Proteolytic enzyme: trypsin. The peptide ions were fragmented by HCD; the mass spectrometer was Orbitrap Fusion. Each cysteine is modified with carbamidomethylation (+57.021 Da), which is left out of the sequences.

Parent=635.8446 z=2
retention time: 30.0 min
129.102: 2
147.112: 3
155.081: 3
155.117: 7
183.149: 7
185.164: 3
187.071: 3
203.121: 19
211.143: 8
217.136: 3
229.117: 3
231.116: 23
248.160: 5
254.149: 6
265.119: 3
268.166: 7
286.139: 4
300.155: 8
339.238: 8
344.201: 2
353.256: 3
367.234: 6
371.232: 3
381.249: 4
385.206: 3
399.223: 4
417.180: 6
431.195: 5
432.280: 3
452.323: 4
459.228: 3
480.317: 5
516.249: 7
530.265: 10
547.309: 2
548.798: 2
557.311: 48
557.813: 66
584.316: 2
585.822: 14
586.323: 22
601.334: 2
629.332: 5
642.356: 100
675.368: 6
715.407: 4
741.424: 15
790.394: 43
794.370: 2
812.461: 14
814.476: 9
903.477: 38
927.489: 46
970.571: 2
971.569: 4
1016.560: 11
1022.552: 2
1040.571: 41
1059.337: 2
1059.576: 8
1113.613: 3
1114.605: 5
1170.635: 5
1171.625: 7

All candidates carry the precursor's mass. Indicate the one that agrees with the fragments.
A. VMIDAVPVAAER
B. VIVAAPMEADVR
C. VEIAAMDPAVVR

(A)
b and y ions that find a matching peak: 11 for A, 1 for B and 2 for C.

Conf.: confident
Fragment assignments:
mz,ion
642.356,y6
741.424,y7
812.461,y8
927.489,y9
1040.571,y10
1171.625,y11
231.116,b2
344.201,b3
459.228,b4
530.265,b5
629.332,b6
1022.552,y10-18
203.121,a2
601.334,a6
268.166,internal AVP
286.139,internal DAV
367.234,internal AVPV
399.223,internal IDAV
431.195,internal MIDA
Looks chimeric with: GELGVVVNNLQK, charge 2, m/z 635.36; its peaks: y1 147.112, b2 187.071, b3 300.155, y6 715.407, y7 814.476, y9 970.571